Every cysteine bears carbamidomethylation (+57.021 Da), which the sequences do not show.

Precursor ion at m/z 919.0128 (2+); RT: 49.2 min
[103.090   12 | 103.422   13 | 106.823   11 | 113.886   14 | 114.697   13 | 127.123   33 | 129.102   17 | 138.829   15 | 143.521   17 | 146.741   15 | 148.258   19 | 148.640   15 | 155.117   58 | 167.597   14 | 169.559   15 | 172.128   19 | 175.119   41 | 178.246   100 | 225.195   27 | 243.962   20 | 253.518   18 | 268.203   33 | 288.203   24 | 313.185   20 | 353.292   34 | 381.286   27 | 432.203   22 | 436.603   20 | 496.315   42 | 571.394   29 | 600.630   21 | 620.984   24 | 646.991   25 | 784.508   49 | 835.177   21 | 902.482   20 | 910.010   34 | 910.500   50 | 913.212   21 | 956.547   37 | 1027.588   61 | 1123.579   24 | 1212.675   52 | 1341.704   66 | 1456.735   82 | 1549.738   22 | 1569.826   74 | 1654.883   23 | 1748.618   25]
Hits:
1. [Delta:H(2)C(2)]-KLLDEGQAGDNVGLLLR, probability 90%
Modifications: an acetaldehyde adduct on the N-terminus
Calculated mass: 1836.0105 Da
Precursor error: +0.3 ppm
Bonds covered: 11 of 16
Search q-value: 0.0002
Organism: Prevotella intermedia
Order not shown by the fragments: G6-Q7, G9-D10, N11-V12, G13-L15
What each peak is: 127.123 is a1, 155.117 is b1, 175.119 is y1, 268.203 is b2, 288.203 is y2, 353.292 is a3, 381.286 is b3, 496.315 is b4, 571.394 is y5, 784.508 is y7, 910.010 is prec-18^2+, 910.500 is prec-17^2+, 956.547 is y9, 1027.588 is y10, 1212.675 is y12, 1341.704 is y13, 1456.735 is y14, 1569.826 is y15

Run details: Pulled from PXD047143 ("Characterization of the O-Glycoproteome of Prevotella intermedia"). In terms of species, the sample is from Prevotella intermedia ATCC 25611 = DSM 20706. Sample details: strain: ATCC 25611. Cleavage enzyme: trypsin. Spectra were acquired on Orbitrap Fusion Lumos.